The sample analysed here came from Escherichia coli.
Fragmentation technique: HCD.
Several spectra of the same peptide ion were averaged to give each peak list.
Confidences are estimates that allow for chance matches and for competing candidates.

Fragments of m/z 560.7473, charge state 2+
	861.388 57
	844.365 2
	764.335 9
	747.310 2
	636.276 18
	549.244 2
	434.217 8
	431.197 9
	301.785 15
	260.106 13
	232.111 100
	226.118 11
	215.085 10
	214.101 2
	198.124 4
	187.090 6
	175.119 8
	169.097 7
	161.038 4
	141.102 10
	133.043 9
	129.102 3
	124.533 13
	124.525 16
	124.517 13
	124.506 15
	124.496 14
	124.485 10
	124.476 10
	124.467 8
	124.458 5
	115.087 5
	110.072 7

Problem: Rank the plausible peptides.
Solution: C(cam)VPQSDC(cam)VR
Estimated probability: 99%

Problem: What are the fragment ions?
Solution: a1 at 133.043, y1 at 175.119, internal PQ-CO at 198.124, internal PQ at 226.118, a2 at 232.111, b2 at 260.106, y7 2+ at 431.197, y3 at 434.217, y4 at 549.244, y5 at 636.276, y6-NH3 at 747.310, y6 at 764.335, y7-NH3 at 844.365, y7 at 861.388

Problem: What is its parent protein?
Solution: Bifunctional aspartokinase/homoserine dehydrogenase 1 (thrA, P00561), residues 361 to 369.